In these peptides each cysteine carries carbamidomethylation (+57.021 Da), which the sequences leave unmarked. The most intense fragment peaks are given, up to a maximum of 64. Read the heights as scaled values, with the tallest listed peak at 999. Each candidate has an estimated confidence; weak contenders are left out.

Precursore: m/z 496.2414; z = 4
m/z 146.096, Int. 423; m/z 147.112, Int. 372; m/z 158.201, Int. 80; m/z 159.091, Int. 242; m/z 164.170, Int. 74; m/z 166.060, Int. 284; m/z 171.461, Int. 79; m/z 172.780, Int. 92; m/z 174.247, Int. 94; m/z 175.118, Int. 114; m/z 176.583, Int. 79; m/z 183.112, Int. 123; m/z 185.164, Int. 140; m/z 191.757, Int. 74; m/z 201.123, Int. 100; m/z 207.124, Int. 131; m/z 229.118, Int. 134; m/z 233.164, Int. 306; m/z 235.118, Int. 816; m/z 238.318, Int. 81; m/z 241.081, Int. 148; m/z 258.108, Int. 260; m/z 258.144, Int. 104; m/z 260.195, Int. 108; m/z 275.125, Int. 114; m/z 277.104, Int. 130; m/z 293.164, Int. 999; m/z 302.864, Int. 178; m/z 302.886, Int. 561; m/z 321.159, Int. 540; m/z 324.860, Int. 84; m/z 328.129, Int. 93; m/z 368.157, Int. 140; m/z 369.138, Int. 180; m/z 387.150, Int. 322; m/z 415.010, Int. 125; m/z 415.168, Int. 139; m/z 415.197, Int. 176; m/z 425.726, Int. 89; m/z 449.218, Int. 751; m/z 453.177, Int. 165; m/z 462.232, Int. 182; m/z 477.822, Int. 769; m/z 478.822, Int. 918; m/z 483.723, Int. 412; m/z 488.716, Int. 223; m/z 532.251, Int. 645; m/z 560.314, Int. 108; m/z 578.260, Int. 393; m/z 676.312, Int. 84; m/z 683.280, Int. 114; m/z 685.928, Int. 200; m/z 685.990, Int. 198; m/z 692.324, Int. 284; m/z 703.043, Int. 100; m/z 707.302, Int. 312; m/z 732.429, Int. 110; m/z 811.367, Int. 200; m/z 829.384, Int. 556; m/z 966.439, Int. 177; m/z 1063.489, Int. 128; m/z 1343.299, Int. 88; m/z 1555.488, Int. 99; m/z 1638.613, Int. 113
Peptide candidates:
- [Delta:H(2)C(2)]-FFQEEVIPHHTEWEK (confidence 0.90)
Mass error: -0.3 ppm
Backbone bonds with an ion: 10 of 14
Stretches of unproven order: F1-F2, V6-I7, T11-E12, W13-E14
Assignments: 147.11 is y1 +K, 462.23 is y3 +WE, 692.32 is y5 +TE, 829.38 is y6 +H, 415.20 is y6^2, 966.44 is y7 +H, 483.72 is y7^2, 1063.49 is y8 +P, 532.25 is y8^2, 321.16 is b2 +[Delta:H(2)C(2)]-FF, 449.22 is b3 +Q, 578.26 is b4 +E, 707.30 is b5 +E, 258.14 is y2-H2O, 811.37 is y6-H2O, 146.10 is a1, 293.16 is a2, 201.12 is EV-CO internal, 207.12 is PH-CO internal, 229.12 is EV internal, 235.12 is PH internal, 258.11 is QE internal, 275.13 is HH internal, 368.16 is HTE internal, 369.14 is QEE-H2O internal, 387.15 is QEE internal, 159.09 is immonium W

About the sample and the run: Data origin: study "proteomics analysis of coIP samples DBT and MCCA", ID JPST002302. This sample is of Mus musculus origin. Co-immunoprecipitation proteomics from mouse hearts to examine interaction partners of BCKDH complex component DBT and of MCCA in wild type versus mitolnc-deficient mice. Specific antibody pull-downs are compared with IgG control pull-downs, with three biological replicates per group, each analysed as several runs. The digesting enzyme was trypsin. Note that the data were acquired on Q Exactive with HCD fragmentation.